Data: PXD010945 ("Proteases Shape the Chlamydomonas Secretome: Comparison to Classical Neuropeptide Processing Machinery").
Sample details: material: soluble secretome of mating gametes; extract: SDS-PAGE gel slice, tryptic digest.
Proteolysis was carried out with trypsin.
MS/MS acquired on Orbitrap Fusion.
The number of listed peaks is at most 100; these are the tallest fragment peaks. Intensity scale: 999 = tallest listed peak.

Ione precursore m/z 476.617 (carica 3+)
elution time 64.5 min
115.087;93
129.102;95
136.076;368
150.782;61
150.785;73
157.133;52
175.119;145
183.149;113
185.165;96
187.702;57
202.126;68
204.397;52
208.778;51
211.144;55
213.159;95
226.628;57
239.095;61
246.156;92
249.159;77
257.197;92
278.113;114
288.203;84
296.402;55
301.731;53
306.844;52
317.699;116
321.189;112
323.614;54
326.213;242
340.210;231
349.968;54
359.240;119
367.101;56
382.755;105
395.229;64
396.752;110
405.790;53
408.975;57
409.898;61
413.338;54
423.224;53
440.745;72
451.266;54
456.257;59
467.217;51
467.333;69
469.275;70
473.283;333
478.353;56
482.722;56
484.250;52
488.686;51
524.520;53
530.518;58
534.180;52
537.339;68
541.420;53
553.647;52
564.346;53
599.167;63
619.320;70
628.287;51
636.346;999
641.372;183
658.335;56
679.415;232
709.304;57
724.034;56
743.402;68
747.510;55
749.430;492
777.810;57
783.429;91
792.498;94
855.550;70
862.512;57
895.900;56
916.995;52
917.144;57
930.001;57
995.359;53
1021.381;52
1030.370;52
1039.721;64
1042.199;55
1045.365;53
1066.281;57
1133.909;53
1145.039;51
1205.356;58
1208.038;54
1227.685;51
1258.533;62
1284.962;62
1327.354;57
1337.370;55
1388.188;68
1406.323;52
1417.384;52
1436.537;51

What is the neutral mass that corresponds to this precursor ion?
1426.829 Da. Working: subtract the proton mass 1.00728 from the m/z, then multiply by 3.

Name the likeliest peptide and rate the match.
KKPDPLIYNLAR - 0.99

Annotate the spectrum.
129.10 [b2^2] | 136.08 [Imm-Y] | 175.12 [y1] | 183.15 [internal PL-CO] | 211.14 [internal PL] | 226.63 [b4-NH3^2] | 246.16 [y2] | 257.20 [b2] | 278.11 [internal YN] | 340.21 [b6^2] | 359.24 [y3] | 396.75 [b7^2] | 423.22 [internal PDPL] | 451.27 [b4-H2O] | 456.26 [y4-NH3] | 469.28 [b4] | 473.28 [y4] | 619.32 [y5-NH3] | 636.35 [y5] | 641.37 [y11-H2O^2] | 679.42 [b6] | 749.43 [y6] | 792.50 [b7] | 862.51 [y7]

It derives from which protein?
Uncharacterized protein (CHLRE_14g623000v5, A0A2K3CY49), residues 225 to 236.